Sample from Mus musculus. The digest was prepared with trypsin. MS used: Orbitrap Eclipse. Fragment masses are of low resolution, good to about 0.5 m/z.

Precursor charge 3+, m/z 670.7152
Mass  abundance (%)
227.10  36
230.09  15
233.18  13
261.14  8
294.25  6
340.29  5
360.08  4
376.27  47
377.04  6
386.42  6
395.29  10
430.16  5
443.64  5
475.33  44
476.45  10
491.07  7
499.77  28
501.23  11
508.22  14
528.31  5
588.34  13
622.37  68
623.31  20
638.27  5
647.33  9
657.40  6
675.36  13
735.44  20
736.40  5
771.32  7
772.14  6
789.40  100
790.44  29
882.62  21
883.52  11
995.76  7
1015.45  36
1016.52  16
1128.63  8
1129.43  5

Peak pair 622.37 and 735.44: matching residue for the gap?
Spacing 113.07 -> leucine or isoleucine (L/I), residue mass 113.08.

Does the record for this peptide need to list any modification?
Yes, it bears a TMT 6/10/11-plex tag on the N-terminus and a TMT 6/10/11-plex tag on K14.

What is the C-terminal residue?
Lysine, written K.

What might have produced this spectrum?
[TMT6plex]-EAASSNPEIFLFVK[TMT6plex] (0.99)

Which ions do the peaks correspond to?
376.27 → y1
475.33 → y2
622.37 → y3
735.44 → y4
882.62 → y5
995.76 → y6
430.16 → b2
501.23 → b3
588.34 → b4
675.36 → b5
789.40 → b6
395.29 → b6++
443.64 → b7++
1015.45 → b8
508.22 → b8++
1128.63 → b9
638.27 → b10++
657.40 → b5-H2O
771.32 → b6-H2O
647.33 → a5
476.45 → y2 M+1
623.31 → y3 M+1
736.40 → y4 M+1
790.44 → b6 M+1
883.52 → y5 M+1
1016.52 → b8 M+1